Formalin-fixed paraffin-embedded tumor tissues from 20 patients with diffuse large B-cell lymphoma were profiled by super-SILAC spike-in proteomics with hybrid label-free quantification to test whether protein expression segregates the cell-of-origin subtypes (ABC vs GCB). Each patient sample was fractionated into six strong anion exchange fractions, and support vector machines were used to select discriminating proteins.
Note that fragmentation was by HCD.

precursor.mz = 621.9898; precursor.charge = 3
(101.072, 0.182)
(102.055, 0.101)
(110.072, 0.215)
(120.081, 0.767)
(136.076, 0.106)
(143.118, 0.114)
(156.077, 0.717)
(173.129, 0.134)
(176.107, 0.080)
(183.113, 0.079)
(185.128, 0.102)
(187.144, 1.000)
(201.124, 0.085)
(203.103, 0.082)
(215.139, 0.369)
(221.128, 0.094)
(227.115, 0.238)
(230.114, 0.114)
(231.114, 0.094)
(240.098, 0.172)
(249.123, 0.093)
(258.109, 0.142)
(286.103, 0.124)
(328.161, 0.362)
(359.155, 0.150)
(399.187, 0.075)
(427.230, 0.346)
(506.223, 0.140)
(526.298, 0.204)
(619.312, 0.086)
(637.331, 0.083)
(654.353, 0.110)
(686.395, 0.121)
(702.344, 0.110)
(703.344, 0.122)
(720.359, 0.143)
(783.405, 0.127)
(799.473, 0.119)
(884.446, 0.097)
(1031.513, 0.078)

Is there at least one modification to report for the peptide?
Nope.

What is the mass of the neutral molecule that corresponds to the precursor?
Evaluating 3 × (m/z − 1.00728) gives 1862.948 Da.

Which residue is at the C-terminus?
Residue: histidine (H).

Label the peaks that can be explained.
156.077 = y1+, 227.115 = y2+, 328.161 = y3+, 427.230 = y4+, 526.298 = y5+, 654.353 = y6+, 783.405 = y7+, 884.446 = y8+, 1031.513 = y9+, 637.331 = y11++, 215.139 = b2+, 720.359 = b6+, 702.344 = b6-H2O+, 187.144 = a2+, 173.129 = internal VT-CO, 183.113 = internal VT-H2O, 201.124 = internal VT, 221.128 = internal FT-CO, 230.114 = internal TQ, 231.114 = internal FT-H2O, 240.098 = internal QE-H2O, 249.123 = internal FT, 258.109 = internal QE, 359.155 = internal TQE, 506.223 = internal FTQE, 101.072 = immonium Q, 102.055 = immonium E, 110.072 = immonium H, 120.081 = immonium F

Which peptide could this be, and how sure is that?
TIFTQEIFTEQVVTAH (secure)

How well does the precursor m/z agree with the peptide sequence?
Taking 621.9878 as the calculated m/z, the error equals +3.3 ppm.

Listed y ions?
y1, y2, y3, y4, y5, y6, y7, y8, y9 and y11.

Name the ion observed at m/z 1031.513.
It is y9+ at m/z 1031.513: the last 9 residues (FTEQVVTAH), charge 1+.